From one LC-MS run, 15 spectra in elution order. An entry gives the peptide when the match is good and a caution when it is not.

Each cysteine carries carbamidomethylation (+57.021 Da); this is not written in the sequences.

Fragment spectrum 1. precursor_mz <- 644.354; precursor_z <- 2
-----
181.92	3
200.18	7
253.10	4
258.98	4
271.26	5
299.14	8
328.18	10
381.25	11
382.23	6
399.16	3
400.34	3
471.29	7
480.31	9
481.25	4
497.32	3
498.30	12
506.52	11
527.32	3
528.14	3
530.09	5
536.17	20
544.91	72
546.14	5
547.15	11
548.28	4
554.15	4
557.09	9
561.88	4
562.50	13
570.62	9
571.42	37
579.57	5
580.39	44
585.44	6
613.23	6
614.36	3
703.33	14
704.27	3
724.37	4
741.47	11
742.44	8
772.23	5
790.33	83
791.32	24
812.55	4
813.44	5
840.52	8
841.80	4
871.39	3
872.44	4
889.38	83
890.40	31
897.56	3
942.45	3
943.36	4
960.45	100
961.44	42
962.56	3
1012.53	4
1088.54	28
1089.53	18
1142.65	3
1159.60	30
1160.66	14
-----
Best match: KAKAVSRVGNEE
ID confidence: firm
PTMs: none
Molecular formula: C53H94N18O19
Matched intensity: 79%
Protein: Uncharacterized hydrolase C25B8.12c (SPAC25B8.12c, Q9UTA6)
Species: Schizosaccharomyces pombe
Fragment matches: 547.15: y5 | 703.33: y6 | 790.33: y7 | 889.38: y8 | 960.45: y9 | 1088.54: y10 | 544.91: y10++ | 1159.60: y11 | 580.39: y11++ | 200.18: b2 | 328.18: b3 | 399.16: b4 | 498.30: b5 | 585.44: b6 | 741.47: b7 | 840.52: b8 | 897.56: b9 | 506.52: b10++ | 258.98: y2-H2O | 530.09: y5-NH3 | 772.23: y7-H2O | 871.39: y8-H2O | 872.44: y8-NH3 | 942.45: y9-H2O | 943.36: y9-NH3 | 381.25: b4-H2O | 480.31: b5-H2O | 724.37: b7-NH3 | 812.55: a8 | 548.28: y5 iso1 | 704.27: y6 iso1 | 791.32: y7 iso1 | 890.40: y8 iso1 | 961.44: y9 iso1 | 1089.53: y10 iso1 | 1160.66: y11 iso1

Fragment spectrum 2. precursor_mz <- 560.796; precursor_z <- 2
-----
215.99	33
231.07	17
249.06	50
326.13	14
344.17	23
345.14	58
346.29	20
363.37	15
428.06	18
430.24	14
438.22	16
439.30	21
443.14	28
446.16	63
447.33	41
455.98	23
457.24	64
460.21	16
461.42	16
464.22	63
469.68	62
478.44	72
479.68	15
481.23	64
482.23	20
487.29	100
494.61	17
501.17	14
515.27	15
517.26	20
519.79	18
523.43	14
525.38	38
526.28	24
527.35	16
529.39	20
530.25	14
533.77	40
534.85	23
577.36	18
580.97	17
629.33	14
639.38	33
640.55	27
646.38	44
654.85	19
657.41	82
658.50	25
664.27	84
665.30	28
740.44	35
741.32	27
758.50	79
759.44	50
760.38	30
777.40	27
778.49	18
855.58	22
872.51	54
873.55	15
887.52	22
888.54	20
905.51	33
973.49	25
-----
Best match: NTKISLTNTE
ID confidence: firm
PTMs: none
Molecular formula: C46H81N13O19
Matched intensity: 48%
Protein: CRAL-TRIO domain-containing protein C23B6.04c (SPCC23B6.04c, Q9UU99)
Species: Schizosaccharomyces pombe
Fragment matches: 249.06: y2 | 464.22: y4 | 577.36: y5 | 664.27: y6 | 777.40: y7 | 905.51: y8 | 215.99: b2 | 344.17: b3 | 457.24: b4 | 657.41: b6 | 758.50: b7 | 872.51: b8 | 973.49: b9 | 487.29: b9++ | 231.07: y2-H2O | 887.52: y8-H2O | 326.13: b3-H2O | 439.30: b4-H2O | 639.38: b6-H2O | 740.44: b7-H2O | 658.50: b6 iso1 | 665.30: y6 iso1 | 759.44: b7 iso1 | 873.55: b8 iso1

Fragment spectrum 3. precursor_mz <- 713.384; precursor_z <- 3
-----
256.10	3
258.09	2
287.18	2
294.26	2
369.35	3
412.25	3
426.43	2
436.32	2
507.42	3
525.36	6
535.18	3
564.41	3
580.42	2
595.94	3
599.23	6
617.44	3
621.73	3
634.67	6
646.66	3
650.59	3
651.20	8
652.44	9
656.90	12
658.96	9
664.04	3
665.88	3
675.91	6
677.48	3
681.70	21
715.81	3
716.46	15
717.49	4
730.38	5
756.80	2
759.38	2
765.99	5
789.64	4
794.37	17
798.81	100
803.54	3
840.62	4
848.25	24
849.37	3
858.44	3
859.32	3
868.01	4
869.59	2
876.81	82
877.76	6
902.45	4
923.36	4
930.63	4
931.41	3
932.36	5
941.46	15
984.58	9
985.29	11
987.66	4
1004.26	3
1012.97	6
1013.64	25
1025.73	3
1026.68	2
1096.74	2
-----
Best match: LGSEGVYAGAHAGKYIKAAKF
ID confidence: firm
PTMs: none
Molecular formula: C99H152N26O27
Matched intensity: 56%
Protein: Enolase 1-1 (eno101, P40370)
Species: Schizosaccharomyces pombe
Fragment matches: 294.26: y2 | 436.32: y4 | 564.41: y5 | 677.48: y6 | 840.62: y7 | 1025.73: y9 | 1096.74: y10 | 617.44: y11++ | 681.70: y13++ | 798.81: y15++ | 848.25: y16++ | 876.81: y17++ | 941.46: y18++ | 984.58: y19++ | 656.90: y19+++ | 258.09: b3 | 759.38: b8-H2O | 1026.68: y9 iso1

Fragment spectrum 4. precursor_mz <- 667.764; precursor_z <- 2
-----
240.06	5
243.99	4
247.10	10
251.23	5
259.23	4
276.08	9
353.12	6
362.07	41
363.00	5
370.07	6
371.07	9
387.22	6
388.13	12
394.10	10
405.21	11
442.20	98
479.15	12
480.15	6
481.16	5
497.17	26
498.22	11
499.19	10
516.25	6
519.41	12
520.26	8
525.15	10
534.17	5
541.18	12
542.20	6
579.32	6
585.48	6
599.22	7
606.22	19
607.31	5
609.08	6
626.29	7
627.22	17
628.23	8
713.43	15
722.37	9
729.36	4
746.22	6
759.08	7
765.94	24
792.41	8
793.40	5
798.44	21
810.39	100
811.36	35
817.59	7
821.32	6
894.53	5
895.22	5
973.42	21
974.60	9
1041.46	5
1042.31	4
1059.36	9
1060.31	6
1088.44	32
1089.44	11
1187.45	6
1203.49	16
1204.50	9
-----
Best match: MDDYFGSNEKE
ID confidence: firm
PTMs: none
Molecular formula: C56H79N13O23S
Matched intensity: 53%
Protein: mRNA export protein mlo3 (mlo3, Q09330)
Species: Schizosaccharomyces pombe
Fragment matches: 276.08: y2 | 405.21: y3 | 519.41: y4 | 606.22: y5 | 810.39: y7 | 973.42: y8 | 1088.44: y9 | 1203.49: y10 | 247.10: b2 | 362.07: b3 | 525.15: b4 | 729.36: b6 | 1059.36: b9 | 1187.45: b10 | 259.23: y2-NH3 | 387.22: y3-H2O | 388.13: y3-NH3 | 792.41: y7-H2O | 1041.46: b9-H2O | 497.17: a4 | 363.00: b3 iso1 | 607.31: y5 iso1 | 811.36: y7 iso1 | 974.60: y8 iso1 | 1060.31: b9 iso1 | 1089.44: y9 iso1 | 1204.50: y10 iso1

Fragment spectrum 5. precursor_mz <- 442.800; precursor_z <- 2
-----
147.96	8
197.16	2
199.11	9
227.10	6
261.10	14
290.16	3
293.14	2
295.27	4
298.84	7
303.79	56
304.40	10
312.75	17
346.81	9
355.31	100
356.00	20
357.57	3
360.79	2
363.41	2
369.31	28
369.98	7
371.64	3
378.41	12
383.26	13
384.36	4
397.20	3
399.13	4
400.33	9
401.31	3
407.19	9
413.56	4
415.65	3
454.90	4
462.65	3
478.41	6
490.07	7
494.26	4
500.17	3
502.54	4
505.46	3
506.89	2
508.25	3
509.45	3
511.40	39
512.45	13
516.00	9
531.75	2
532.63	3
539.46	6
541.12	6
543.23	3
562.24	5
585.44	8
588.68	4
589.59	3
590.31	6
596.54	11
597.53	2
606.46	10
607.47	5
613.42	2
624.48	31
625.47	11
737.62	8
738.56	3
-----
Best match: RLLKLLE
ID confidence: good
PTMs: none
Molecular formula: C41H77N11O10
Matched intensity: 48%
Fragment matches: 261.10: y2 | 383.26: b3 | 511.40: b4 | 624.48: b5 | 312.75: b5++ | 737.62: b6 | 369.31: b6++ | 494.26: b4-NH3 | 606.46: b5-H2O | 355.31: a3 | 384.36: b3 iso1 | 512.45: b4 iso1 | 625.47: b5 iso1 | 738.56: b6 iso1

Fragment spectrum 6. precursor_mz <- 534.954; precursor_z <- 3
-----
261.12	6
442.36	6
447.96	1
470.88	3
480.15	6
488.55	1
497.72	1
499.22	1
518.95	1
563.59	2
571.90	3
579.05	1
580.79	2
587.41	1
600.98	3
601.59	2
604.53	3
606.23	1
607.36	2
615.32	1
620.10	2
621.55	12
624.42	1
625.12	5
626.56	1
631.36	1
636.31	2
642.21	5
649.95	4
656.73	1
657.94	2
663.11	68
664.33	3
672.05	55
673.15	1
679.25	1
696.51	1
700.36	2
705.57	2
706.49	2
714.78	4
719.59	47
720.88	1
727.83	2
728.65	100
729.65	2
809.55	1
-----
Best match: LLSRGYHLSDVTLE
ID confidence: good
PTMs: none
Molecular formula: C71H115N19O23
Matched intensity: 78%
Protein: Protein vip1 (vip1, P87216)
Species: Schizosaccharomyces pombe
Fragment matches: 261.12: y2 | 470.88: b8++ | 571.90: b10++ | 621.55: b11++ | 672.05: b12++ | 728.65: b13++ | 719.59: b13-H2O++ | 663.11: y6 or b12-H2O++

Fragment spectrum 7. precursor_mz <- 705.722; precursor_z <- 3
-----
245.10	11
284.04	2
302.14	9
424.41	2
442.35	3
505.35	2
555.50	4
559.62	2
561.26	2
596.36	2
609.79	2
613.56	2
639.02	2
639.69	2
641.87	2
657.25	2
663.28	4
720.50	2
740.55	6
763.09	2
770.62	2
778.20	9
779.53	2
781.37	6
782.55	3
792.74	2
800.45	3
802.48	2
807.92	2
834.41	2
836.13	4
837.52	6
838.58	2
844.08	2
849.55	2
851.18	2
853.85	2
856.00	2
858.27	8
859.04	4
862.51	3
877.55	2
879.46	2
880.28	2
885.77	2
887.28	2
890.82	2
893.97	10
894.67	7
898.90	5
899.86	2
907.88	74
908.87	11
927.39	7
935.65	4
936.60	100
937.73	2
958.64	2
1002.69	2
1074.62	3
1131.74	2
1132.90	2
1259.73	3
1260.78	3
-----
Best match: LSKLLGKPVKFLDDCVGPE
ID confidence: firm
PTMs: only the fixed ones
Molecular formula: C96H159N23O28S
Matched intensity: 63%
Protein: Phosphoglycerate kinase (pgk1, O60101)
Species: Schizosaccharomyces pombe
Fragment matches: 245.10: y2 | 302.14: y3 | 561.26: y5 | 893.97: y16++ | 442.35: b4 | 555.50: b5 | 740.55: b7 | 936.60: b9 | 720.50: b13++ | 778.20: b14++ | 858.27: b15++ | 907.88: b16++ | 284.04: y3-H2O | 937.73: b9 iso1

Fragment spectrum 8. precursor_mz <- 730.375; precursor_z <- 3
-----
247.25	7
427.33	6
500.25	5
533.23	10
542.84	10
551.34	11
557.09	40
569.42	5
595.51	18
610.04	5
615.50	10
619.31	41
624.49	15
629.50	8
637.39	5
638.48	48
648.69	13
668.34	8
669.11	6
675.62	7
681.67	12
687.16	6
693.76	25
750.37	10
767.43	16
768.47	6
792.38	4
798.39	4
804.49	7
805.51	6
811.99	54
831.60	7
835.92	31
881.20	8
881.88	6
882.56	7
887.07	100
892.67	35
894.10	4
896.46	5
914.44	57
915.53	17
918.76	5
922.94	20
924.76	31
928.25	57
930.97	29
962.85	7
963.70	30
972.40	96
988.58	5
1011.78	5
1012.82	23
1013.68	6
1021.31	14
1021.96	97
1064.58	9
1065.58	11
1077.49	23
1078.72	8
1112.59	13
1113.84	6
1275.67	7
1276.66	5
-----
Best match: VDVLGKDGTNIYPTQNQVVE
ID confidence: good
PTMs: none
Molecular formula: C95H153N25O34
Matched intensity: 41%
Protein: Uncharacterized protein C12G12.07c (SPAC12G12.07c, Q09871)
Species: Schizosaccharomyces pombe
Fragment matches: 247.25: y2 | 914.44: y8 | 1077.49: y9 | 881.88: y16++ | 427.33: b4 | 500.25: b10++ | 1112.59: b11 | 557.09: b11++ | 1275.67: b12 | 638.48: b12++ | 687.16: b13++ | 922.94: b17++ | 972.40: b18++ | 1021.96: b19++ | 896.46: y8-H2O | 767.43: b8-NH3 | 629.50: b12-H2O++ | 792.38: b15-H2O++ | 768.47: b8-NH3 iso1 | 915.53: y8 iso1 | 1276.66: b12 iso1

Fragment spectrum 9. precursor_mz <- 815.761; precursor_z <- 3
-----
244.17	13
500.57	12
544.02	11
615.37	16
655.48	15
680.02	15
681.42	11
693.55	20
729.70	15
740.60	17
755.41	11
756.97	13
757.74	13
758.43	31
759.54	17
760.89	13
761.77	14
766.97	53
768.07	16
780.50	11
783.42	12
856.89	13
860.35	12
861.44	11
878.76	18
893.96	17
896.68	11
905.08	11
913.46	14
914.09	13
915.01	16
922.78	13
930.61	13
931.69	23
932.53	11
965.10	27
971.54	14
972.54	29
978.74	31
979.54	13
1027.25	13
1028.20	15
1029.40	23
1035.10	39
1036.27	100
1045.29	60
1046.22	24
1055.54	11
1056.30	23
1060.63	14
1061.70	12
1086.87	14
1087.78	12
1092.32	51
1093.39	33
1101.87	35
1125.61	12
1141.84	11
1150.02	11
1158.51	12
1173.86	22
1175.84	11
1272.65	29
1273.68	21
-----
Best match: GWICKIKLSSPDELKSLLNDE
ID confidence: firm
PTMs: only the fixed ones
Molecular formula: C108H177N27O35S
Matched intensity: 53%
Protein: Putative glycine cleavage system H protein, mitochondrial (gcv3, Q9HDV9)
Species: Schizosaccharomyces pombe
Fragment matches: 931.69: y8 | 1060.63: y9 | 1175.84: y10 | 1272.65: y11 | 780.50: y14++ | 965.10: y17++ | 1045.29: y18++ | 1101.87: y19++ | 244.17: b2 | 500.57: b8++ | 1086.87: b9 | 544.02: b9++ | 1173.86: b10 | 693.55: b12++ | 878.76: b15++ | 615.37: b16+++ | 978.74: b17++ | 1035.10: b18++ | 1092.32: b19++ | 1150.02: b20++ | 766.97: b20+++ | 1036.27: y18-H2O++ | 932.53: y8 iso1 | 1061.70: y9 iso1 | 1273.68: y11 iso1

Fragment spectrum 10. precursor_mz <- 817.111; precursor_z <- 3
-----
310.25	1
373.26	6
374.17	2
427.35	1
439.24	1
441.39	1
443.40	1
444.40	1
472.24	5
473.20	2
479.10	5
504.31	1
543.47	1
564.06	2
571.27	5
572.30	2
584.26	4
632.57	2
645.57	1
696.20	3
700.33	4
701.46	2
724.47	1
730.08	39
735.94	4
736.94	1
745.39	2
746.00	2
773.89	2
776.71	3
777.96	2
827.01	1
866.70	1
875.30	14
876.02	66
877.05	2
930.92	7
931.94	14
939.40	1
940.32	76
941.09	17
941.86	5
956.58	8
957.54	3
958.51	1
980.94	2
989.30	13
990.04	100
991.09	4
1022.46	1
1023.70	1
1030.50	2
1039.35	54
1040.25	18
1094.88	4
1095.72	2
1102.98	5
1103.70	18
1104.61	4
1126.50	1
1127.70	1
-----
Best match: MLQVVEPYVTYGIPNLKTVRE
ID confidence: firm
PTMs: none
Molecular formula: C112H181N27O32S
Matched intensity: 52%
Protein: Large ribosomal subunit protein uL30C (rpl701, O60143)
Species: Schizosaccharomyces pombe
Fragment matches: 956.58: y8 | 564.06: y10++ | 875.30: y15++ | 940.32: y16++ | 990.04: y17++ | 1039.35: y18++ | 472.24: b4 | 571.27: b5 | 700.33: b6 | 931.94: y16-NH3++ | 473.20: b4 iso1 | 572.30: b5 iso1 | 701.46: b6 iso1 | 957.54: y8 iso1

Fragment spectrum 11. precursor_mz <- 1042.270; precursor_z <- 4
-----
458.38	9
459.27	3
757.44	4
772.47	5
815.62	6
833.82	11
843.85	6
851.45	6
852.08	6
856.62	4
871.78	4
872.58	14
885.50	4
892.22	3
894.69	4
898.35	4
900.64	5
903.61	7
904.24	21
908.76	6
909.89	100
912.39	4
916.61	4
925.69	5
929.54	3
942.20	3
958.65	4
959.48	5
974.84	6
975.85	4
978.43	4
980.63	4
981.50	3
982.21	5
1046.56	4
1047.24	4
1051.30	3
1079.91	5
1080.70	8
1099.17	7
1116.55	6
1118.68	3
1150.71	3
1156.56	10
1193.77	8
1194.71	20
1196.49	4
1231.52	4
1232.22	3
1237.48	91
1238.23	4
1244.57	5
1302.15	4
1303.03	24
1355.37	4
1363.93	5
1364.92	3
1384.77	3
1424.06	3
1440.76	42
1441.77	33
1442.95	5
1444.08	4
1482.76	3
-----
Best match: RQLFGAVADGTKVSTGINFEKYDDIPVEVSGGDIEPVNE
ID confidence: firm
PTMs: none
Molecular formula: C183H285N47O64
Matched intensity: 40%
Protein: ATP-dependent RNA helicase ded1 (ded1, O13370)
Species: Schizosaccharomyces pombe
Fragment matches: 458.38: y4 | 872.58: y8 | 929.54: y9 | 1440.76: y14 | 772.47: b7 | 958.65: b9 | 982.21: b19++ | 833.82: b23+++ | 1363.93: b25++ | 909.89: b25+++ | 1156.56: b33+++ | 459.27: y4 iso1 | 1441.77: y14 iso1

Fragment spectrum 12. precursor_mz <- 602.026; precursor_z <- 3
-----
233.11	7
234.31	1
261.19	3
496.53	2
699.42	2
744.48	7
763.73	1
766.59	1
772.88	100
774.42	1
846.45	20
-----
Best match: IFGPVLAVIKFKTIEE
ID confidence: tentative
Fragment matches: 772.88: y14++ | 846.45: y15++ | 261.19: b2 | 233.11: a2

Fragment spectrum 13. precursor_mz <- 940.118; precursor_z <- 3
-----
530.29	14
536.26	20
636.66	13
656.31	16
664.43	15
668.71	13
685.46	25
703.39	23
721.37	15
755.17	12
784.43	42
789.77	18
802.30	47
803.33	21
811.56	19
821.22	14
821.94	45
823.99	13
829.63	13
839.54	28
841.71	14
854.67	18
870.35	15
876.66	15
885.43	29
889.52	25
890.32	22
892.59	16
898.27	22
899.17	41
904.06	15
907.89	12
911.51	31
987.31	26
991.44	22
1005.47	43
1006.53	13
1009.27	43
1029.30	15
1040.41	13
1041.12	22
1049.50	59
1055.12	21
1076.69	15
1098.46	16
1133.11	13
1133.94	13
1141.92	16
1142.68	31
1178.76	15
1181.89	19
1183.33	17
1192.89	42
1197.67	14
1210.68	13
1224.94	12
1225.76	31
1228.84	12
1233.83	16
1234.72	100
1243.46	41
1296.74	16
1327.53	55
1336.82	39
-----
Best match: VTDSAAGTVDPTILDNATAGQVGQTTWE
ID confidence: good
PTMs: none
Molecular formula: C119H188N32O47
Matched intensity: 27%
Protein: Small ribosomal subunit protein uS2B (rps002, Q9P546)
Species: Schizosaccharomyces pombe
Fragment matches: 536.26: y4 | 664.43: y5 | 721.37: y6 | 1005.47: y9 | 1076.69: y10 | 703.39: b8 | 802.30: b9 | 1049.50: b22++ | 1192.89: b25++ | 1243.46: b26++ | 784.43: b9-H2O | 1210.68: b13-H2O | 803.33: b9 iso1 | 1006.53: y9 iso1

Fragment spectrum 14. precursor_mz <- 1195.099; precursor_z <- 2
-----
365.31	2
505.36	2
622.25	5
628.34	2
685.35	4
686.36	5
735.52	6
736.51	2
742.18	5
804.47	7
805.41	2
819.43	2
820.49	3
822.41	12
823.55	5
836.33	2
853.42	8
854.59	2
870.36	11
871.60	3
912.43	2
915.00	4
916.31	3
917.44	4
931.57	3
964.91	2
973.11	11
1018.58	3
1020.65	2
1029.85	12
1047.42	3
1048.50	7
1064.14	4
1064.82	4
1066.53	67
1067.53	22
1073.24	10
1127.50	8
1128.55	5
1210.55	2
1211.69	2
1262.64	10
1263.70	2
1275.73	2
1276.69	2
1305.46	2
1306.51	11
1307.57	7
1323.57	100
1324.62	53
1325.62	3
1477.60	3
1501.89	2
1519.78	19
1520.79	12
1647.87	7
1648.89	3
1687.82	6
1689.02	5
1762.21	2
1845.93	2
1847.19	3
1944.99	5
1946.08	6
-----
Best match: IPTNMANQPCPVPGPISAVISPE
ID confidence: good
PTMs: only the fixed ones
Molecular formula: C104H169N27O33S2
Matched intensity: 72%
Protein: Probable pyruvate decarboxylase Pdc101 (pdc101, Q92345)
Species: Schizosaccharomyces pombe
Fragment matches: 912.43: y9 | 1066.53: y11 | 1262.64: y13 | 1519.78: y15 | 1647.87: y16 | 628.34: b6 | 870.36: b8 | 1127.50: b10 | 1323.57: b12 | 1477.60: b14 | 1687.82: b16 | 1845.93: b18 | 1944.99: b19 | 685.35: y7-NH3 | 1048.50: y11-H2O | 1501.89: y15-H2O | 853.42: b8-NH3 | 1306.51: b12-NH3 | 854.59: b8-NH3 iso1 | 1067.53: y11 iso1 | 1128.55: b10 iso1 | 1263.70: y13 iso1 | 1307.57: b12-NH3 iso1 | 1324.62: b12 iso1 | 1520.79: y15 iso1 | 1648.89: y16 iso1 | 1689.02: b16 iso1

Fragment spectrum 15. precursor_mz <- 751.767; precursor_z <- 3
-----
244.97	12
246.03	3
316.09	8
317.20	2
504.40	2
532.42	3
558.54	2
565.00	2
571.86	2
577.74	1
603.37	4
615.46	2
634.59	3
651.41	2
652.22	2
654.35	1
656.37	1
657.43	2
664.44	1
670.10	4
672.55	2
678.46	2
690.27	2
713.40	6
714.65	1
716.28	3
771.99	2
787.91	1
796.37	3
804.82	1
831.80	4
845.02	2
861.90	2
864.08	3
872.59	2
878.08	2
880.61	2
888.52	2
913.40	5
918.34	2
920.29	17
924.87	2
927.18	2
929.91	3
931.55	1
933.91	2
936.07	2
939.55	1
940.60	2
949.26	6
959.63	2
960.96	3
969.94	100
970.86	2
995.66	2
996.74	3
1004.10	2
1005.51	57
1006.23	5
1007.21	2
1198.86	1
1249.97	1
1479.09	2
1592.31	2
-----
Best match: ALAYLASPAVVAASAIAGKIVAPE
ID confidence: good
PTMs: none
Molecular formula: C104H173N25O30
Matched intensity: 65%
Protein: Homoaconitase, mitochondrial (lys2, Q9UT74)
Species: Schizosaccharomyces pombe
Fragment matches: 244.97: y2 | 316.09: y3 | 713.40: y7 | 918.34: y20++ | 532.42: b5 | 603.37: b6 | 920.29: b20++ | 969.94: b21++ | 1005.51: b22++ | 670.10: b15-H2O++ | 504.40: a5

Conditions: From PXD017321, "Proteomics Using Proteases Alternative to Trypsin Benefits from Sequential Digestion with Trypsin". The analysed material came from Schizosaccharomyces pombe OY26. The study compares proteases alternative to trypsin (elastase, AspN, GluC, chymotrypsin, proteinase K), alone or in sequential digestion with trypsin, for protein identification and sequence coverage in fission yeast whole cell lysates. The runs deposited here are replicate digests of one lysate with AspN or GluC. The protease here was Glu-C. Acquisition: CID on LTQ Orbitrap Elite. Low-resolution MS/MS; allow 0.5 m/z on fragment masses.